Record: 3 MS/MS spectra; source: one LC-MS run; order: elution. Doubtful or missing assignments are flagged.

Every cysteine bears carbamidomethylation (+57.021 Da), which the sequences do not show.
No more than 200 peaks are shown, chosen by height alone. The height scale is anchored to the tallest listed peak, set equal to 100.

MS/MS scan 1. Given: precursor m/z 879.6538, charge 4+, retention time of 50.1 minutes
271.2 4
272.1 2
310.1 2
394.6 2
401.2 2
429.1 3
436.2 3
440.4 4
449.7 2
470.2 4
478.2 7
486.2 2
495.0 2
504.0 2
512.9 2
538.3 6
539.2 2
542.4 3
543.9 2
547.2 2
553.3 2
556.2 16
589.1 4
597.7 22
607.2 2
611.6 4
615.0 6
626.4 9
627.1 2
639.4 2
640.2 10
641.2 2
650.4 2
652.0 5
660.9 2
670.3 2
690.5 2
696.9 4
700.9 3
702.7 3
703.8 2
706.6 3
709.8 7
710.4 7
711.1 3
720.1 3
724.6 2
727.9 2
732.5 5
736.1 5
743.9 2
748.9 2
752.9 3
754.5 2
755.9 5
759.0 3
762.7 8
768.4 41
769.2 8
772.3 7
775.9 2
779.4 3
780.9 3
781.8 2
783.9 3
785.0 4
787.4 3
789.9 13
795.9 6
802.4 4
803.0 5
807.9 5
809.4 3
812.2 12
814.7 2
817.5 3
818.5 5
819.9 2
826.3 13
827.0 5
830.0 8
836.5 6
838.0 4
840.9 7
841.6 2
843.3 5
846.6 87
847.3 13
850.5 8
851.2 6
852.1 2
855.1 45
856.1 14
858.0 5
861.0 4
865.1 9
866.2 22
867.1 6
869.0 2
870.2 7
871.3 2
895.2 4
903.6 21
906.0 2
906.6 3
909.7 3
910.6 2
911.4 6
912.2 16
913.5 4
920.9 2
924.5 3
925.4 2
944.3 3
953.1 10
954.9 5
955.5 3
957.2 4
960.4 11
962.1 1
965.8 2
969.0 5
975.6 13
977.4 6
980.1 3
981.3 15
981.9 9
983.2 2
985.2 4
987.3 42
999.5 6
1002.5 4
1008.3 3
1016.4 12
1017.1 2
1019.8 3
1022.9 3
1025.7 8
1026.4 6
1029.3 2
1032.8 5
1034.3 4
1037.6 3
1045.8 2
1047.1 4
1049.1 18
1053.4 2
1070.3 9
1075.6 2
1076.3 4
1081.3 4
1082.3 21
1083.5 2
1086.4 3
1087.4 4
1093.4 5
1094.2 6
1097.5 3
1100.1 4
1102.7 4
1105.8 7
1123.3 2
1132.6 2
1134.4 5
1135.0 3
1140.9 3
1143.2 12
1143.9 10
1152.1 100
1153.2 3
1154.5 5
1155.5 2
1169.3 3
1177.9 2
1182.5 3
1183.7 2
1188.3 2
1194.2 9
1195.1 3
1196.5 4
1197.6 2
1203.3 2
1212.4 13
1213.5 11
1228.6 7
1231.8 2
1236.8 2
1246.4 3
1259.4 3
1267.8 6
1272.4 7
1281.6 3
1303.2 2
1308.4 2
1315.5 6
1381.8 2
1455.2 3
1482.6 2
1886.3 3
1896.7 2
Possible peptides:
  AQAPTSPPCNSTPSSLLLNCS(ph)PSLS(ph)PLHPAPR picked at isotope +1 (fairly high)
  AQAPTSPPCNSTPSSLLLNCS(ph)PS(ph)LSPLHPAPR picked at isotope +1 (very low)
Mods: phosphorylation on S21 and phosphorylation on S25 | Molecular formula: C143H234N42O53P2S2 | Matched intensity: 38% | Bond coverage: 6 of 31 | Source protein: Adrenocortical dysplasia protein (Acd, Q5EE38) | Location: 293-324 | Measured neutral mass: 3514.586 Da (M+1 peak)
Assigned peaks, assuming the first:
mz,ion
271.2,b3
556.2,b6
626.4,y11 2+
768.4,y20 3+
789.9,y13 2+ or b16-H2O 2+
846.6,b17-H2O 2+
847.3,y14 2+ or b17-NH3 2+
855.1,parent-H3PO4 4+
912.2,b18 2+
960.4,y16 2+ or b19-H2O 2+
981.3,y26-H2O 3+
987.3,y26 3+
1016.4,y17 2+ or y27 3+
1049.1,b20 2+
1082.3,y29 3+
1152.1,y20 2+
1212.4,b12
1213.5,b12 isotope

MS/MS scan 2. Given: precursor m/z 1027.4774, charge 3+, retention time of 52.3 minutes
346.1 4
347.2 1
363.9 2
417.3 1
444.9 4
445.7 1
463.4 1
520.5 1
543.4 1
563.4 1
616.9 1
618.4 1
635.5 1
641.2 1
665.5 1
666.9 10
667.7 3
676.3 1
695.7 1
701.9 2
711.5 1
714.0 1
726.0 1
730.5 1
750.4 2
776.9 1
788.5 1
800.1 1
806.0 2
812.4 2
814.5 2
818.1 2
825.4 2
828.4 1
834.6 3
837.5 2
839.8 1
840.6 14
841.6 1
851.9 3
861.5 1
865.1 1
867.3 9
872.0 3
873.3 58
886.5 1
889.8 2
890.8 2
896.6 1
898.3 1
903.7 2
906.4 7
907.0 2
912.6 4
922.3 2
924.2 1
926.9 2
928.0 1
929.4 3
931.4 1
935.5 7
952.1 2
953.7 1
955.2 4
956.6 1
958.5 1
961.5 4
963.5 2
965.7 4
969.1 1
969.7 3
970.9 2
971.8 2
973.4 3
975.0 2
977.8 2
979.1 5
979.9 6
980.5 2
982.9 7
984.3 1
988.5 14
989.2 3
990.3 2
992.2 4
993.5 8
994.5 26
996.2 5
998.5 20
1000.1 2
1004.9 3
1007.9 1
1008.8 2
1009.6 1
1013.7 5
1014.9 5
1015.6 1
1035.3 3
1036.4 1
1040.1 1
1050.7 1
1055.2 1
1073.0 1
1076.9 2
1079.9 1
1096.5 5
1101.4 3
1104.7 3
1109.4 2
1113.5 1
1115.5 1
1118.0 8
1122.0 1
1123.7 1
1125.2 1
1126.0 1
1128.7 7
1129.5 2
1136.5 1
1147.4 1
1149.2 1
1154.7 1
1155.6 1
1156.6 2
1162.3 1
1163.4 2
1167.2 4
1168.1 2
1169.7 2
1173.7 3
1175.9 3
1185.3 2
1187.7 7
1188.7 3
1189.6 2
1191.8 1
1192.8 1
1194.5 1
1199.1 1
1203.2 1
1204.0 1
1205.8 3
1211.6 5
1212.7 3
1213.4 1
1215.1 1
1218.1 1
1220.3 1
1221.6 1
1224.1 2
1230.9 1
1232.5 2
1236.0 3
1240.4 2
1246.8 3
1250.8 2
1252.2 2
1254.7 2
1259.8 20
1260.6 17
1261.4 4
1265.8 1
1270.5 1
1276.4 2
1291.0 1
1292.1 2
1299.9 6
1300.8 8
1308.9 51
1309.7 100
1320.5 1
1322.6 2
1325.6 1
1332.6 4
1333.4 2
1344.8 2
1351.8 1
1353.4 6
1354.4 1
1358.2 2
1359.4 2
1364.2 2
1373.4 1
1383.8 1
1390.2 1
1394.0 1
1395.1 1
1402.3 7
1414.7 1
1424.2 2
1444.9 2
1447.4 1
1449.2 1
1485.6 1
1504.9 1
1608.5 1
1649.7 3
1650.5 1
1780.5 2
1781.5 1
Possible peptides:
  YLSVPPS(ph)PSISESRS(ph)PPEGDTTLFLSR picked at isotope +1 (medium)
  YLSVPPS(ph)PSISES(ph)RSPPEGDTTLFLSR picked at isotope +1 (very low)
Source protein: Death-inducer obliterator 1 (Dido1, Q8C9B9) | Location: 1021-1047 | Measured neutral mass: 3079.410 Da (M+1 peak)
Assigned peaks, assuming the first:
mz,ion
346.1,b3-H2O
666.9,y12 2+
750.4,y13 2+
825.4,b15-H3PO4 2+
837.5,y7
840.6,y23-H3PO4 3+ or y22 3+
867.3,y23-H2O 3+
872.0,y15 2+
873.3,y23 3+
922.3,b17-H3PO4 2+
979.9,y17 2+
994.5,parent-H3PO4 3+
1128.7,y20 2+
1211.6,y22-H3PO4 2+
1308.9,y23 2+
1332.6,y12
1402.3,y25 2+
1649.7,b15-H3PO4
1650.5,b15-H3PO4 isotope

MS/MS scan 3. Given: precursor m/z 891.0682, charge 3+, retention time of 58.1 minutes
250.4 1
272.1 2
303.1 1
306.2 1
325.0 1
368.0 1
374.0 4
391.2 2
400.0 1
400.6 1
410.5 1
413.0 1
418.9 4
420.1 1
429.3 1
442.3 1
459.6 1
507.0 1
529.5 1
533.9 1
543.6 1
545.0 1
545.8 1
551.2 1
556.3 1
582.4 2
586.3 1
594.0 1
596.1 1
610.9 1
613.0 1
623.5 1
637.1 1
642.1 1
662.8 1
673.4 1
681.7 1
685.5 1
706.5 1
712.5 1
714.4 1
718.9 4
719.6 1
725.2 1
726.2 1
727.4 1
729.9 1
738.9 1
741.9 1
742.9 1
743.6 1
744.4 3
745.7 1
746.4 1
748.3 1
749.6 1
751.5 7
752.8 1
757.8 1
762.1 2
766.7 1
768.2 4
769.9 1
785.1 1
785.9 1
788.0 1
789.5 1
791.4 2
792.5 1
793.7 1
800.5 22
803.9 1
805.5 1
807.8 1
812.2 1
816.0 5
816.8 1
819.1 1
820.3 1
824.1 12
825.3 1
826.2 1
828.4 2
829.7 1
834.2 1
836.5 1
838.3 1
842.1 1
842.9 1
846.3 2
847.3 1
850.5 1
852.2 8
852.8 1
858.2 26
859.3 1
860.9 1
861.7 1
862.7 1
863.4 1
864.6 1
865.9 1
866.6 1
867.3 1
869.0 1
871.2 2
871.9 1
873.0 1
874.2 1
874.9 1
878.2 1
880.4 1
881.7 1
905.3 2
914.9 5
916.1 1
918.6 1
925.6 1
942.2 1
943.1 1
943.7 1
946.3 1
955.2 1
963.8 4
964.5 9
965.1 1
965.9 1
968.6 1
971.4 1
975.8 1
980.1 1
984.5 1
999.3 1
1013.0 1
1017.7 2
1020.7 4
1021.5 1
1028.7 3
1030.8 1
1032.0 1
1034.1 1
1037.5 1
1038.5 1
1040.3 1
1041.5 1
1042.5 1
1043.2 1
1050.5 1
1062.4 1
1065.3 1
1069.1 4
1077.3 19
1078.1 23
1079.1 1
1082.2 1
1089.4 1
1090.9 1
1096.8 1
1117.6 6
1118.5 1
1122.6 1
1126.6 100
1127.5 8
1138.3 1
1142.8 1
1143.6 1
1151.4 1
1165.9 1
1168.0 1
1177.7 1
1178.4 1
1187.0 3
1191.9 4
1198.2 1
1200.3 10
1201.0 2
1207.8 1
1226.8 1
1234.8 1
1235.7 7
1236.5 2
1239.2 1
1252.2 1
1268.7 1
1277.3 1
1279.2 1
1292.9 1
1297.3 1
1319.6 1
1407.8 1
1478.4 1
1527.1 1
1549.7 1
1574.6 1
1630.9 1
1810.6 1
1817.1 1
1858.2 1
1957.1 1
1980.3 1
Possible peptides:
  SLAFPDLS(ph)EGS(ph)STEDLFQSVKPR picked at isotope +1 (very low)
  SLAFPDLS(ph)EGSS(ph)TEDLFQSVKPR picked at isotope +1 (very low)
  SLAFPDLSEGS(ph)S(ph)TEDLFQSVKPR picked at isotope +1 (very low)
  SLAFPDLS(ph)EGSST(ph)EDLFQSVKPR picked at isotope +1 (very low)
Measured neutral mass: 2670.183 Da (M+1 peak)
Assigned peaks, assuming the first:
mz,ion
744.4,b7
751.5,y19 3+
816.0,y14 2+
824.1,y21 3+
858.2,parent-H3PO4 3+
914.9,y16-H3PO4 2+
963.8,y16 2+
1020.7,y17 2+
1069.1,y18-H2O 2+
1078.1,y18 2+
1117.6,y19-H2O 2+
1126.6,y19 2+
1187.0,y21-H3PO4 2+
1200.3,y20 2+ or b21 2+
1235.7,y21 2+

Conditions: Sample organism: Mus musculus. Part of a tissue atlas of mouse protein expression and phosphorylation across nine tissues. These runs hold brain protein expression profiled by GeLC-MS, with 12 gel slices, and testis phosphoproteome profiled by SCX fractionation and IMAC enrichment, with 12 fractions each injected twice. The sample: run type: fraction series; material: testis; extract: phosphopeptides, SCX-IMAC enrichment; fraction: 4. Proteolysis was carried out with trypsin. The fragmentation method was CID, and the measurements were made on LTQ Orbitrap. MS2 resolution: low (0.5 m/z tolerance).